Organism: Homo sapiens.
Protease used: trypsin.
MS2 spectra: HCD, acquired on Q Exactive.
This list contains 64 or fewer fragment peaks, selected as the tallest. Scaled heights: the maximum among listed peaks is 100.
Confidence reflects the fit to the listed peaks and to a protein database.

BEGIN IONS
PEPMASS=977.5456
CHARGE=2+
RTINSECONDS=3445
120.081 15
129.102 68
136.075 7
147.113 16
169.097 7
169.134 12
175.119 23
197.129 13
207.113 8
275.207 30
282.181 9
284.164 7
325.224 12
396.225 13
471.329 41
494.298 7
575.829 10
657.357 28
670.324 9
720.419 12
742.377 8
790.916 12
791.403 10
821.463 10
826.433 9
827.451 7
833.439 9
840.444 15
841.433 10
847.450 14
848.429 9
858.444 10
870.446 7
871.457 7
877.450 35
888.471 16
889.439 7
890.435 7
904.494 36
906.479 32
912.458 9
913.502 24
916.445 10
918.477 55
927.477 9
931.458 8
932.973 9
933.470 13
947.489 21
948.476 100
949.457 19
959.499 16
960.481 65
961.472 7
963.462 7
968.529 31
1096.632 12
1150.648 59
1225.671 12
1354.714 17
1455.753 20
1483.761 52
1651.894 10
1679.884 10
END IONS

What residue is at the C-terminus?
Lysine (K).

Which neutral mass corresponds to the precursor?
1953.077 Da = 2 × (m/z − 1.00728).

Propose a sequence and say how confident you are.
RGFVFITFKEEEPVKK (confidence 99%)

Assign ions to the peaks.
  120.081 imm F
  129.102 y1-H2O+
  147.113 y1+
  275.207 y2+
  325.224 internal-PVK
  471.329 y4+
  720.419 b6+
  742.377 b12++
  790.916 b13++
  821.463 b7+
  840.444 b14++
  841.433 y7-NH3+
  858.444 y7+
  904.494 b15++
  968.529 b8+
  1096.632 b9+
  1225.671 b10+
  1354.714 b11+
  1455.753 a12+
  1483.761 b12+
  1651.894 a14+
  1679.884 b14+

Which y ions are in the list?
y1, y2, y4 and y7.

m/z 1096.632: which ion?
The annotation at m/z 1096.632 is b9+, which stands for the first 9 residues (RGFVFITFK), charge 1+.